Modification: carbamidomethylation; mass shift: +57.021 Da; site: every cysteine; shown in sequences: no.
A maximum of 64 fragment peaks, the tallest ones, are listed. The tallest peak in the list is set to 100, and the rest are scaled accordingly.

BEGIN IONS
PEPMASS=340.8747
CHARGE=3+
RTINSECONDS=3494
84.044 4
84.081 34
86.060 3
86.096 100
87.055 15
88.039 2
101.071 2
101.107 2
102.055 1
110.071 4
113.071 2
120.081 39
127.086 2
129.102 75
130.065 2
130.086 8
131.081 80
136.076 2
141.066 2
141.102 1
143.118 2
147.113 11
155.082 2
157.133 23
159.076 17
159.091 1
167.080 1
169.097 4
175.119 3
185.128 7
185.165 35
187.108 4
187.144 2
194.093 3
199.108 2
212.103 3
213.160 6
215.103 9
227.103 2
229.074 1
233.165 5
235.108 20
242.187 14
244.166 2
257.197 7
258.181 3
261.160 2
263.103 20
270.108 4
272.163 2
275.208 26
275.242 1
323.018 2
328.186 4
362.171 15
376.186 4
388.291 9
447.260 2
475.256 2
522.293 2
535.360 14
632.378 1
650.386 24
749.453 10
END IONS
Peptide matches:
1. SALVDFLKK	99%
Chemical formula: C48H81N11O13; Theoretical neutral mass: 1019.6015 Da; Source protein: Nuclear factor NF3 (TGME49_260440, A0A125YQM3); Taxon: Toxoplasma gondii; Measured neutral mass: 1019.602 Da; Residues the ladder does not order: S1-A2
Fragment assignments: 147.113 y1; 275.208 y2; 388.291 y3; 535.360 y4; 650.386 y5; 749.453 y6; 159.076 b2; 272.163 b3; 129.102 y1-H2O; 130.086 y1-NH3; 257.197 y2-H2O; 258.181 y2-NH3; 632.378 y5-H2O; 141.066 b2-H2O; 131.081 a2; 244.166 a3; 157.133 internal AL-CO; 185.128 internal AL; 185.165 internal LV-CO; 187.108 internal VD-CO; 213.160 internal LV; 215.103 internal VD; 233.165 internal FL-CO; 235.108 internal DF-CO; 242.187 internal LK; 261.160 internal FL; 263.103 internal DF; 328.186 internal LVD; 362.171 internal VDF; 376.186 internal DFL; 475.256 internal LVDF; 84.081 imm. K-NH3; 86.096 imm. L/I; 88.039 imm. D; 101.107 imm. K; 120.081 imm. F

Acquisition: The biological material was derived from Toxoplasma gondii ME49. The sample: strain: ME49; extract: in-gel tryptic digest. Enzyme: trypsin. MS instrument: Orbitrap Eclipse.